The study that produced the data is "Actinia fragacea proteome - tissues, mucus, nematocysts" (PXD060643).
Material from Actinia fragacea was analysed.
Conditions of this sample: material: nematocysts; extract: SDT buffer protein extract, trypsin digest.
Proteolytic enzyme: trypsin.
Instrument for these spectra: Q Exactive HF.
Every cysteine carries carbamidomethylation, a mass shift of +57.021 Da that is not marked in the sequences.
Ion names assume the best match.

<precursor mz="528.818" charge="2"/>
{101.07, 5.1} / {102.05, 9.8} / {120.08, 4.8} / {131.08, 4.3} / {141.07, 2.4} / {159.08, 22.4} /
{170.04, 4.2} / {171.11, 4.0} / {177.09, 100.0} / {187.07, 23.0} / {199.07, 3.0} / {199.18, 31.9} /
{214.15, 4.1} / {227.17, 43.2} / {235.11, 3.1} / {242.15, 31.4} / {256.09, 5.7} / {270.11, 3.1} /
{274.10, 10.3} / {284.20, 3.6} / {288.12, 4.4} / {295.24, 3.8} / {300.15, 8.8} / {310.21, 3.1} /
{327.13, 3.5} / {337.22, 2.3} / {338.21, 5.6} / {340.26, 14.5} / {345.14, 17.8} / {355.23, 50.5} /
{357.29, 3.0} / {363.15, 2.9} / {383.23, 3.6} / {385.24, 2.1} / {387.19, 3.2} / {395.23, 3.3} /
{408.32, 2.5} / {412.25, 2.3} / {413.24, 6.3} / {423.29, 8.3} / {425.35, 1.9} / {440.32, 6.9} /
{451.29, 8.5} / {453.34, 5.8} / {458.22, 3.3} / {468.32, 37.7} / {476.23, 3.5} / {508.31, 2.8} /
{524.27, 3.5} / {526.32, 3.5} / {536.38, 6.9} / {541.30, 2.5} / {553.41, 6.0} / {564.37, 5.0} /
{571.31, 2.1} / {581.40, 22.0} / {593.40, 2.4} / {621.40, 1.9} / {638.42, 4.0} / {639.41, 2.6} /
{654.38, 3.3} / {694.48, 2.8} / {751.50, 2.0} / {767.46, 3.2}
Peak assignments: y2 177.09, y4 363.15, y5 476.23, b2 227.17, b3 340.26, b4 468.32, b5 581.40, b6 694.48, b7 751.50, y2-H2O 159.08, y3-H2O 288.12, y4-H2O 345.14, y5-H2O 458.22, y6-H2O 571.31, b4-NH3 451.29, b5-NH3 564.37, a2 199.18, a4 440.32, a5 553.41, internal IG 171.11, internal GE 187.07, internal LQ-CO 214.15, internal LQ 242.15, internal GES-H2O 256.09, internal GES 274.10, internal LIG 284.20, internal IGE 300.15, internal LLQ 355.23, internal IGES 387.19, internal QLIG 412.25, internal LIGE 413.24, immonium Q 101.07, immonium E 102.05
Ranking: {"ILLQLIGESA": "firm, 99%"}
Calculated mass: 1055.6227 Da
Protein: Annexin (LOC116292804, A0A6P8HTJ7)
Location: 476-485
Precursor neutral mass: 1055.621 Da